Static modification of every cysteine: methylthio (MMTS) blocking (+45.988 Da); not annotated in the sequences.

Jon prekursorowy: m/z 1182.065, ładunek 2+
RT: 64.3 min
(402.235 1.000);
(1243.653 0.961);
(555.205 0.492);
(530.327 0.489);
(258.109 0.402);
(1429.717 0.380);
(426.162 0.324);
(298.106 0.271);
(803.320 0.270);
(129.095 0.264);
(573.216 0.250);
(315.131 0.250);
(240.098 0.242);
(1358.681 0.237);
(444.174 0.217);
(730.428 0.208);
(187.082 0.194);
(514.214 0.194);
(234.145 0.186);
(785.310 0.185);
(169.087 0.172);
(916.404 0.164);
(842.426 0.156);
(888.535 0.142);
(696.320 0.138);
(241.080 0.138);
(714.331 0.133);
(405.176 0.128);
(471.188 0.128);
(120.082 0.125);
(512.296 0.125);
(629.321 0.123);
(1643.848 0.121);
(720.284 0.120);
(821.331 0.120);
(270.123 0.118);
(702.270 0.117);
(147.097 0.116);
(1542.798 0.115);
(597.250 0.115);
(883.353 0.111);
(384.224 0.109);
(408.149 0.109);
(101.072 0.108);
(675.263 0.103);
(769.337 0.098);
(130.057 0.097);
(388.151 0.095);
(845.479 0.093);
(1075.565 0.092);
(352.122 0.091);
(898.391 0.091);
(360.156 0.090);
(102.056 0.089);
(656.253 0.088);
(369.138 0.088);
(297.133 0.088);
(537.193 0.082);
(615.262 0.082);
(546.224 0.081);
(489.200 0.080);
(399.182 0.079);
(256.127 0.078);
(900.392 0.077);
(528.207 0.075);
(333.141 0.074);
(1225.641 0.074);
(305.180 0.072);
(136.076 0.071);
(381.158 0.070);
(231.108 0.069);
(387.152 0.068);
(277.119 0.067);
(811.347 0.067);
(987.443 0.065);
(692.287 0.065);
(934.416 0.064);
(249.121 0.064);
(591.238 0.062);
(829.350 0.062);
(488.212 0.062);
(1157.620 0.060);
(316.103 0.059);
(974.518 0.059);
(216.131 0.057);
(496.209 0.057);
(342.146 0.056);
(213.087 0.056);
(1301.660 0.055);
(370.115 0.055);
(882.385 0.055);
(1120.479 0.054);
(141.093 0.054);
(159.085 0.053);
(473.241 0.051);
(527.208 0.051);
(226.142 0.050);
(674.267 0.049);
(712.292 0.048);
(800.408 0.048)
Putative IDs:
1. EGEQEFTIADPATEDTVKPASK (confident, 99%)
Elemental formula: C101H159N25O40; Monoisotopic mass: 2362.1176 Da; Explained intensity: 62%; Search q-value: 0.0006
Matched peaks: 234.145: y2, 305.180: y3, 402.235: y4, 530.327: y5, 845.479: y8, 974.518: y9, 1075.565: y10, 1243.653: y12, 1358.681: y13, 1429.717: y14, 1542.798: y15, 1643.848: y16, 444.174: b4, 573.216: b5, 720.284: b6, 821.331: b7, 934.416: b8, 1120.479: b10, 216.131: y2-H2O, 384.224: y4-H2O, 1225.641: y12-H2O, 298.106: b3-H2O, 426.162: b4-H2O, 555.205: b5-H2O, 702.270: b6-H2O, 803.320: b7-H2O, 916.404: b8-H2O, 987.443: b9-H2O, 102.056: a1, 692.287: a6, 213.087: int DP, 240.098: int EQ-H2O, 256.127: int PAS, 258.109: int EQ, 277.119: int EF, 315.131: int GEQ, 369.138: int EQE-H2O, 387.152: int EQE, 405.176: int QEF, 514.214: int PATED, 615.262: int PATEDT, 101.072: immonium Q, 120.082: immonium F

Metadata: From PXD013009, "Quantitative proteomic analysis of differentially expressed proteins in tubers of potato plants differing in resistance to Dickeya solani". organism=Solanum tuberosum. Sample details: material: tuber tissue. Digestion protease: trypsin. Instrument for these spectra: Q Exactive.